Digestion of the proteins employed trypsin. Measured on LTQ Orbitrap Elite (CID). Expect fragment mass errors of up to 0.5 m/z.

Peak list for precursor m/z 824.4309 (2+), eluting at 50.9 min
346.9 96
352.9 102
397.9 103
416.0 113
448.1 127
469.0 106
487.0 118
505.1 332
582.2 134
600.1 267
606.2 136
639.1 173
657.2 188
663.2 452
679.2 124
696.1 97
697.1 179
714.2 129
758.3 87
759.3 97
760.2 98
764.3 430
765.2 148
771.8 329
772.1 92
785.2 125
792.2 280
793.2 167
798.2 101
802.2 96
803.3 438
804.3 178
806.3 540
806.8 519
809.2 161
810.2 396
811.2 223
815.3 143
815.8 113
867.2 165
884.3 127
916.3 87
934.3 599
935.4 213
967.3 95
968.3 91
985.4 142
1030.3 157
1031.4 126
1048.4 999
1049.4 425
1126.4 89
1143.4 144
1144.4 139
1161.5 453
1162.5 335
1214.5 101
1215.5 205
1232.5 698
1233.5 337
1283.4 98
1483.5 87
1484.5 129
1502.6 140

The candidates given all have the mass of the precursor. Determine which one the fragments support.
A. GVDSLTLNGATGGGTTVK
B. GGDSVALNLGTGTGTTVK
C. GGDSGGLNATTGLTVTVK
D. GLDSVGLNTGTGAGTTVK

B, GGDSVALNLGTGTGTTVK. b and y ion matches: 4 for A, 17 for B, 1 for C and 4 for D.

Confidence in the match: 99%
Interpreted peaks:
- y4, 448.1
- y5, 505.1
- y6, 606.2
- y7, 663.2
- y8, 764.3
- y10, 934.3
- y11, 1048.4
- y12, 1161.5
- y13, 1232.5
- b5, 416.0
- b6, 487.0
- b7, 600.1
- b8, 714.2
- b10, 884.3
- b11, 985.4
- b13, 1143.4
- y10-H2O, 916.3
- y13-H2O, 1214.5
- y13-NH3, 1215.5
- b5-H2O, 397.9
- b6-H2O, 469.0
- b7-H2O, 582.2
- b8-H2O, 696.1
- b8-NH3, 697.1
- b9-H2O, 809.2
- b9-NH3, 810.2
- b10-NH3, 867.2
- b11-H2O, 967.3
- b13-NH3, 1126.4
- b15-H2O, 1283.4
- b17-H2O, 1483.5
- b17-NH3, 1484.5
- prec-H2O++, 815.3
- y8 isotope, 765.2
- b9-NH3 isotope, 811.2
- y10 isotope, 935.4
- y11 isotope, 1049.4
- y12 isotope, 1162.5
- y13 isotope, 1233.5